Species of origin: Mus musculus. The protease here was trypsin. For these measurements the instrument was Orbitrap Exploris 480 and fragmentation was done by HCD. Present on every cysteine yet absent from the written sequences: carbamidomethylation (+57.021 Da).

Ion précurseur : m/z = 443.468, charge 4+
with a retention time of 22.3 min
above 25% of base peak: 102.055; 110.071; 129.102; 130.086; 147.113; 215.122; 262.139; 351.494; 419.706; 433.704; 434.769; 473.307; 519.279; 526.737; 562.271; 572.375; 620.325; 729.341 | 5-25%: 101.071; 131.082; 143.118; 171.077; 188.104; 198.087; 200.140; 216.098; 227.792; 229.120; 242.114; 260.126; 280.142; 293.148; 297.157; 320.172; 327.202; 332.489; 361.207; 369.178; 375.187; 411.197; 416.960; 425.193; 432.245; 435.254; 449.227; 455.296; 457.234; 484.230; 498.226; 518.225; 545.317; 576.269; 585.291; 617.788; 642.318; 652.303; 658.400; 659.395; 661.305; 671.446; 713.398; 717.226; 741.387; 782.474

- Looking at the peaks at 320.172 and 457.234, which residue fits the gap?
  A residue mass of 137.059, that of histidine (H), matches the observed gap of 137.062.

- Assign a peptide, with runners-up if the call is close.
  RYHQSGHEGVTSAVDK
Assignment confidence: 0.99

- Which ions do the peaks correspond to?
  m/z 526.737: b9++
m/z 110.071: H immonium
m/z 129.102: y1-H2O+
m/z 262.139: y2+
m/z 433.704: b7++
m/z 351.494: b9+++
m/z 147.113: y1+
m/z 519.279: y5+
m/z 620.325: y6+
m/z 130.086: y1-NH3+
m/z 729.341: b6+
m/z 102.055: E immonium
m/z 498.226: b8++
m/z 457.234: b3+
m/z 361.207: y3+
m/z 432.245: y4+
m/z 518.225: b9-NH3++
m/z 188.104: internal QS-CO
m/z 216.098: internal QS
m/z 576.269: b10++
m/z 585.291: b4+
m/z 101.071: Q immonium
m/z 320.172: b2+
m/z 617.788: b11-H2O++
m/z 332.489: b8+++
m/z 242.114: internal TSA-H2O
m/z 293.148: b4++
m/z 229.120: b3++
m/z 425.193: b7-NH3++
m/z 661.305: b12-H2O++
m/z 260.126: internal TSA
m/z 198.087: internal QS-H2O

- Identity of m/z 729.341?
  The peak at m/z 729.341 comes from b6+, that is, the first 6 residues (RYHQSG), charge 1+.

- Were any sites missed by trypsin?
  missed=1; after R1.

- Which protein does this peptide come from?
  Tetraspanin (Cd151, Q921J7), residues 133 to 148.

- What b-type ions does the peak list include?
  b2, b3, b4, b6, b7, b8, b9 and b10.